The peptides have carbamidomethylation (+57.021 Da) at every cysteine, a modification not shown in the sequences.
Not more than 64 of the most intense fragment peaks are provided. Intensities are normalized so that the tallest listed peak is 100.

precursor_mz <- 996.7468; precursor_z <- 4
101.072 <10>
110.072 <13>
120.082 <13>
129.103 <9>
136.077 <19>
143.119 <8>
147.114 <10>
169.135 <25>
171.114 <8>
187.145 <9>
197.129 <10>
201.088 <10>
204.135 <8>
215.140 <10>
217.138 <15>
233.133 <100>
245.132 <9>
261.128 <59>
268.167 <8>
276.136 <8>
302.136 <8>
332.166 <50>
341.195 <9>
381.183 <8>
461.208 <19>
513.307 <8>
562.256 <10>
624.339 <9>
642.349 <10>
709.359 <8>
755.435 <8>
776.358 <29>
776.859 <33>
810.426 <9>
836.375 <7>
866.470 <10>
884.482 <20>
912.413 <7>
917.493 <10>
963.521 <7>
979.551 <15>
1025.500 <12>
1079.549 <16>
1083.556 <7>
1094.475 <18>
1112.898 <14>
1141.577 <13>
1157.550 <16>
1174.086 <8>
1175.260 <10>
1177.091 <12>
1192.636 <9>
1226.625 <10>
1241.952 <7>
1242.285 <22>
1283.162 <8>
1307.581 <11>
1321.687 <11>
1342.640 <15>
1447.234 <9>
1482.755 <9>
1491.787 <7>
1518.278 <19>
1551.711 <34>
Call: M(+15.99)IAETSSGGVAANDVIVHITLHSLPFGGVGNSGMGSYHGK
Match probability: 90%
Molecular formula: C172H271N49O56S2; Mass error: +6.9 ppm; Share of listed intensity explained: 70%; Source protein: Aldehyde dehydrogenase, dimeric NADP-preferring (ALDH3A1, P30838); Protein positions: 377-416; Order not fixed by the main ion series: M1-I2, G8-V10, N13-V15, H18-L24, P25-F26, G27-V29, G30-S32, G33-M34, G35-Y37
Fragment annotation:
mz,ion
110.072,H immonium
120.082,F immonium
129.103,y1-H2O+
136.077,Y immonium
143.119,internal VA-CO
147.114,y1+
171.114,internal VA
187.145,internal IT-CO
197.129,b2-CH4SO+
201.088,internal AE
204.135,y2+
215.140,internal IT
233.133,a2+
245.132,internal PF
261.128,b2+
268.167,b3-CH4SO+
302.136,internal AET
332.166,b3+
341.195,y3+
461.208,b4+
562.256,b5+
776.358,y16++
776.859,y16++ isotope
836.375,y8+
1083.556,y33+++
1094.475,y11+
1112.898,b34+++
1141.577,y35+++
1175.260,y36+++
1177.091,y23++
1226.625,y24++
1241.952,y38+++
1242.285,y38+++ isotope
1283.162,y25++
1307.581,y14+
1447.234,y28++
1482.755,y29++
1518.278,y30++
1551.711,y16+

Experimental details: This sample is of Homo sapiens origin. Sample conditions: material: saliva; clinical group: healthy. Proteolysis: trypsin. The data were collected using HCD fragmentation.